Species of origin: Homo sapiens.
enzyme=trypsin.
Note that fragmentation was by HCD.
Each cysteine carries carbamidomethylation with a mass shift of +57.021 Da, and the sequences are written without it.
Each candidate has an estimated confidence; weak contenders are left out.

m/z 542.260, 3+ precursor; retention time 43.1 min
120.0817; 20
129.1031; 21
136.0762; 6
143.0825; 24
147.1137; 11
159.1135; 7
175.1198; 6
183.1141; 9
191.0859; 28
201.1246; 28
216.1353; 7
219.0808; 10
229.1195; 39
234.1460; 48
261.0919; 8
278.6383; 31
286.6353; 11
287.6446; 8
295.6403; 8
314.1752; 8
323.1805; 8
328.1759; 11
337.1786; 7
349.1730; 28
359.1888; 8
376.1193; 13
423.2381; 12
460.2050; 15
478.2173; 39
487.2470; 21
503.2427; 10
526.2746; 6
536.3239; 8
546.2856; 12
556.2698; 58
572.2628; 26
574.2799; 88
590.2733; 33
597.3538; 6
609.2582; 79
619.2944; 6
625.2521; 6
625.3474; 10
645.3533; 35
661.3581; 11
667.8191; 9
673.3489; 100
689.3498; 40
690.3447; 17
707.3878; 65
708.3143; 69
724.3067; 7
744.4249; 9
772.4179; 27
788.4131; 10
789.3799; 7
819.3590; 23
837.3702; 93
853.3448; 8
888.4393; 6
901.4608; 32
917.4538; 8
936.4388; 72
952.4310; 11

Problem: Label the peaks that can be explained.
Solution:
129.1031,y1-H2O
147.1137,y1
191.0859,int. M[+15.9949]A-CO
201.1246,int. VE-CO
216.1353,y2-H2O
219.0808,int. M[+15.9949]A
229.1195,int. VE
234.1460,y2
261.0919,int. ME
286.6353,b5-H2O++
295.6403,b5++
349.1730,y3
376.1193,int. MED
460.2050,y4-H2O
478.2173,y4
503.2427,b4
526.2746,b5-CH4SO
572.2628,b5-H2O
590.2733,b5
609.2582,y5
625.3474,b6-CH4SO
689.3498,b6
788.4131,b7
819.3590,y7-H2O
837.3702,y7
917.4538,b8
936.4388,y8

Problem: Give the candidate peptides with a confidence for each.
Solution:
  RM[+15.9949]AQSVVEVMEDSK	fairly high

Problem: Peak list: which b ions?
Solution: b4, b5, b6, b7 and b8.